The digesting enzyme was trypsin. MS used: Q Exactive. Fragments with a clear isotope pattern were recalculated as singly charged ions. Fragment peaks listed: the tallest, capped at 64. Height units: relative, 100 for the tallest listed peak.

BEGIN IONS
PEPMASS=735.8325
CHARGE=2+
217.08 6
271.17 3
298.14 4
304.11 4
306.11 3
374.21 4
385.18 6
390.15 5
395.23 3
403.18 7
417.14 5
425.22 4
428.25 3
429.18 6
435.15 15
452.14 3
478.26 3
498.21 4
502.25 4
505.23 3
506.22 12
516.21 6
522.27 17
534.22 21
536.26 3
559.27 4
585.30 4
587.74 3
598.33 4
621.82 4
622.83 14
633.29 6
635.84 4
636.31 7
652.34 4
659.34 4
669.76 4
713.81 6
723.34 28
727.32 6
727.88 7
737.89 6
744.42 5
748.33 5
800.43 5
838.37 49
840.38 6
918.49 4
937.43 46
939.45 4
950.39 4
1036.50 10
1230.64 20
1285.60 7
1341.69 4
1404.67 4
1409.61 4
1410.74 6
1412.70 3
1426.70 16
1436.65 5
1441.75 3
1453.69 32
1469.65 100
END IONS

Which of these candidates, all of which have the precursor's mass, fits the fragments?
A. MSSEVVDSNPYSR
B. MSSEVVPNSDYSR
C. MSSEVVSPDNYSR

Answer: A

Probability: 0.99
Peaks accounted for: 304.11 [internal SSE]; 306.11 [b3]; 403.18 [internal SSEV]; 417.14 [b4-H2O]; 425.22 [y3]; 435.15 [b4]; 505.23 [y4-NH3]; 506.22 [a5]; 516.21 [b5-H2O]; 522.27 [y4]; 534.22 [b5]; 633.29 [b6]; 636.31 [y5]; 723.34 [y6]; 727.32 [precursor-NH3^2]; 748.33 [b7]; 838.37 [y7]; 937.43 [y8]; 1036.50 [y9]